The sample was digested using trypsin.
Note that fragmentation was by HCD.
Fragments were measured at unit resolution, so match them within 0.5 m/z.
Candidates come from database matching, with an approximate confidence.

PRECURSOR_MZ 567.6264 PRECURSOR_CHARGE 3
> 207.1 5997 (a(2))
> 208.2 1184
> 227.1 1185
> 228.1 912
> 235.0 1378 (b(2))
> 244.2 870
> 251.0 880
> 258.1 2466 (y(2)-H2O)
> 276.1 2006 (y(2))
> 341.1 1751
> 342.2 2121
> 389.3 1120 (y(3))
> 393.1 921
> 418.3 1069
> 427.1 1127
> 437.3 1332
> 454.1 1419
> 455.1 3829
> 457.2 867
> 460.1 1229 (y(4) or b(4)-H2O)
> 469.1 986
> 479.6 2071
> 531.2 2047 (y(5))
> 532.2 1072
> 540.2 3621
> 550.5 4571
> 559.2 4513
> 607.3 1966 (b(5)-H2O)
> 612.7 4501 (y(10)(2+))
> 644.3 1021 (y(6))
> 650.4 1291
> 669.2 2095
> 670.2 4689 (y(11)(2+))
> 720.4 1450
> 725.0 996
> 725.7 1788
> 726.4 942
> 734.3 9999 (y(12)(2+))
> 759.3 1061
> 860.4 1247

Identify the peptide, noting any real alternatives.
AYQDFREFLAALEK [0.99]

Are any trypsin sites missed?
1, C-terminal to R6.

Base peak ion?
m/z 734.3 is y(12)(2+): the last 12 residues (QDFREFLAALEK), charge 2+.